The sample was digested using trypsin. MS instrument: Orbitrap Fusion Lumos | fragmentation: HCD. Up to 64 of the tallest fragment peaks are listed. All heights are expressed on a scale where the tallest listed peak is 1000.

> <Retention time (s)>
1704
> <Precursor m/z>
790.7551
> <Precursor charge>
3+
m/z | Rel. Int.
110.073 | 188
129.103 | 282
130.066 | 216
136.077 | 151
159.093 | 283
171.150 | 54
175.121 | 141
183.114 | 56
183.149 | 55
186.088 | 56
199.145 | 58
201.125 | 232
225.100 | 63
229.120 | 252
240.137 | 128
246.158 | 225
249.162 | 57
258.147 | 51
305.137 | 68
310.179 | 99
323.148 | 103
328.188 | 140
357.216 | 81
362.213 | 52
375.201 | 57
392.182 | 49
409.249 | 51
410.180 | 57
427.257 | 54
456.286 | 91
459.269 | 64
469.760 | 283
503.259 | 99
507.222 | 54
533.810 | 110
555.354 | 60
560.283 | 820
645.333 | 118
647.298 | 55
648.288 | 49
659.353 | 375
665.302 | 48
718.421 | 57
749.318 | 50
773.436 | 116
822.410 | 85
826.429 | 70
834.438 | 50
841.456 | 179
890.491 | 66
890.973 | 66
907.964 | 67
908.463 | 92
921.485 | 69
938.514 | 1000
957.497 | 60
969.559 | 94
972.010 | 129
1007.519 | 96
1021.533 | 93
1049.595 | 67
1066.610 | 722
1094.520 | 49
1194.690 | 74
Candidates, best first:
#1 KEVVVYLDDNQKPPVGEGLNR at M+1 | 99%
Labelled peaks: imm. Y = 136.077, y1 = 175.121, b2-H2O = 240.137, b2 = 258.147, int(EVV-H2O) = 310.179, int(EVV) = 328.188, b3 = 357.216, int(VVY) = 362.213, int(YLD) = 392.182, int(EVVV) = 427.257, b4 = 456.286, y4 = 459.269, y9 2+ = 469.760, y10 2+ = 533.810, b5 = 555.354, y6 = 645.333, b6 = 718.421, y15 2+ = 826.429, y8 = 841.456, y16 2+ = 907.964, y16 2+ 13C = 908.463, y9-NH3 = 921.485, y9 = 938.514, y17 2+ = 957.497, y10 = 1066.610